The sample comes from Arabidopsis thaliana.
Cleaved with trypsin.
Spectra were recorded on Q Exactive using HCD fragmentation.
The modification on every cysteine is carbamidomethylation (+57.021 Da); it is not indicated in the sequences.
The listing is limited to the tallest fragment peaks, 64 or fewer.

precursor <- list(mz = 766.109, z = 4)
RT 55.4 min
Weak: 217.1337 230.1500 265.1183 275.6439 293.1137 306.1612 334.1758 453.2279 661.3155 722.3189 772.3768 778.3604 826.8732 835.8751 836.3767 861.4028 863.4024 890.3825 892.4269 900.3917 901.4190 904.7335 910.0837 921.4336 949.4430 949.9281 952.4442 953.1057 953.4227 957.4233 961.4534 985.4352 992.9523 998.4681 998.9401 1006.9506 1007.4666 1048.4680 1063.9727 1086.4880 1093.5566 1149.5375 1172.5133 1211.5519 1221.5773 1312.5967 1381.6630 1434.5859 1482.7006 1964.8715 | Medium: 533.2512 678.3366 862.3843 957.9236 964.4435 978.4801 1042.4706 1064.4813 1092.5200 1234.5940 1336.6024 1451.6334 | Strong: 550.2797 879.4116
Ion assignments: [(306.1612, "y2"), (453.2279, "y3"), (550.2797, "y4"), (275.6439, "y4(2+)"), (678.3366, "y5"), (879.4116, "y7"), (978.4801, "y8"), (1092.5200, "y9"), (1221.5773, "y10"), (1336.6024, "y11"), (1451.6334, "y12"), (910.0837, "y23(3+)"), (964.4435, "y24(3+)"), (334.1758, "b3"), (892.4269, "b7"), (949.4430, "b8"), (1234.5940, "b11"), (1381.6630, "b12"), (1482.7006, "b13"), (863.4024, "b15(2+)"), (985.4352, "b17(2+)"), (1042.4706, "b18(2+)"), (533.2512, "y4-17"), (661.3155, "y5-17"), (861.4028, "y7-18"), (862.3843, "y7-17"), (961.4534, "y8-17"), (1434.5859, "y12-17"), (1048.4680, "y18-17(2+)"), (230.1500, "int. TK"), (265.1183, "int. YE-28"), (293.1137, "int. YE")]
Best hit: AVYECLRGGLDFTKDDENVNSQPFMR (confident, 99%)
Molecular formula: C131H201N37O44S2
Monoisotopic mass: 3060.4070 Da
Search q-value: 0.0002
Protein match: Ribulose bisphosphate carboxylase large chain (rbcL, O03042)
Protein positions: 188-213
Stretches of unproven order: A1-V2, E4-R7, G9-D11, N20-S21, M25-R26